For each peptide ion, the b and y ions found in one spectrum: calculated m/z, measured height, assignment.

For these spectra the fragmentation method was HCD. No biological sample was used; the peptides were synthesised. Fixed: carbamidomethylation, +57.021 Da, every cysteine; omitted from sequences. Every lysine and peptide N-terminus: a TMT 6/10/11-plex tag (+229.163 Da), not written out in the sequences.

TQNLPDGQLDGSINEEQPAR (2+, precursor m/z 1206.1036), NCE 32
175.119 (9.09) y1
331.218 (18.18) b1
343.209 (22.73) y3
459.276 (22.73) b2
471.267 (22.73) y4
573.319 (59.08) b3
600.310 (18.18) y5
686.403 (100.00) b4
843.396 (9.09) y7
898.483 (90.92) b6
956.480 (4.54) y8
1083.563 (9.09) b8
1100.533 (81.84) y10
1196.647 (4.54) b9
1215.560 (9.09) y11
1311.674 (40.92) b10
1328.644 (4.54) y12
1513.724 (27.27) y14
1725.804 (13.64) y16

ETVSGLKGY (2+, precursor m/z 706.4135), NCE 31
359.213 (73.00) b1
460.260 (52.98) b2
559.329 (52.00) b3
587.366 (100.00) b7^2
596.361 (46.00) y3
615.877 (50.98) b8^2
646.361 (34.01) b4
703.382 (33.01) b5
709.445 (13.00) y4
766.466 (47.00) y5
816.466 (38.99) b6
853.498 (91.02) y6
952.567 (36.01) y7
1053.614 (71.00) y8

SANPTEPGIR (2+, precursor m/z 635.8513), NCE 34
175.119 (23.07) y1
317.202 (15.38) b1
388.239 (15.38) b2
442.277 (100.00) y4
502.282 (30.76) b3
700.383 (7.69) b5
769.420 (15.38) y7
829.425 (69.24) b6
883.463 (7.69) y8

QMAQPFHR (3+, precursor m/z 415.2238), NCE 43
120.081 (3.00) immonium F
156.593 (1.00) y2^2
175.119 (30.00) y1
278.653 (1.00) y4^2
312.178 (11.00) y2
358.229 (100.00) b1
459.246 (10.00) y3
489.269 (37.99) b2
556.299 (17.00) y4
560.306 (10.00) b3
688.365 (1.00) b4

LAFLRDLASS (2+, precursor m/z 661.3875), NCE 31
106.050 (2.00) y1
193.082 (18.01) y2
264.119 (2.00) y3
343.254 (40.99) b1
414.291 (18.99) b2
415.776 (24.00) b5^2
473.290 (100.00) b6^2
529.832 (21.00) b7^2
561.360 (13.00) b3
565.350 (47.00) b8^2
608.866 (85.99) b9^2
674.444 (12.00) b4
761.415 (5.00) y7
908.484 (10.00) y8
945.572 (1.00) b6
979.521 (28.00) y9

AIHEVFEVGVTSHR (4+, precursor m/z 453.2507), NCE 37
156.593 (4.00) y2^2
175.119 (26.00) y1
200.109 (4.00) y3^2
250.632 (6.00) y4^2
276.179 (29.00) b3^2
301.207 (11.00) b1
312.178 (12.00) y2
340.700 (100.00) b4^2
378.212 (1.00) y7^2
390.234 (79.00) b5^2
399.210 (27.00) y3
414.291 (24.00) b2
463.768 (30.00) b6^2
500.258 (56.98) y4
528.290 (38.99) b7^2
551.350 (17.00) b3
577.824 (2.00) b8^2
599.326 (7.00) y5
606.335 (4.00) b9^2
656.347 (20.00) y6
680.393 (18.99) b4
755.416 (5.00) y7
779.461 (11.00) b5
884.458 (2.00) y8
926.530 (2.00) b6
1055.572 (2.00) b7

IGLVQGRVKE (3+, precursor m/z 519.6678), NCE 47
343.254 (17.00) b1
400.276 (72.02) b2
477.308 (7.00) b7^2
505.318 (37.01) y2
513.360 (100.00) b3
604.387 (28.00) y3
607.875 (9.00) y9^2
612.428 (32.01) b4
740.487 (9.00) b5
797.508 (7.00) b6
817.509 (5.00) y5
945.568 (6.00) y6
1044.636 (7.00) y7
1157.720 (4.00) y8
1214.742 (10.00) y9

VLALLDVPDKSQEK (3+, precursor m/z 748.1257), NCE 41
329.239 (93.99) b1
376.276 (31.01) y1
442.323 (68.99) b2
505.318 (15.00) y2
513.360 (91.99) b3
539.337 (73.00) y5^2
596.851 (3.00) y6^2
626.444 (64.01) b4
633.377 (12.00) y3
645.377 (58.98) y7^2
694.911 (52.98) y8^2
720.409 (27.00) y4
739.528 (20.00) b5
752.425 (9.00) y9^2
761.984 (2.00) b10^2
805.500 (2.00) b11^2
808.967 (10.00) y10^2
854.555 (100.00) b6
865.509 (7.00) y11^2
869.529 (2.00) b12^2
901.027 (9.00) y12^2
934.051 (2.00) b13^2
953.623 (18.99) b7
957.569 (9.00) y13^2
1077.667 (10.00) y5
1165.703 (5.00) b9
1192.694 (5.00) y6
1289.747 (31.01) y7
1388.815 (5.00) y8
1503.842 (5.00) y9
1616.926 (2.00) y10

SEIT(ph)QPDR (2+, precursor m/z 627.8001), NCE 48
175.119 (100.00) y1
290.146 (3.00) y2
317.202 (21.00) b1
387.199 (18.99) y3
446.245 (62.99) b2
515.257 (4.00) y4
559.329 (13.00) b3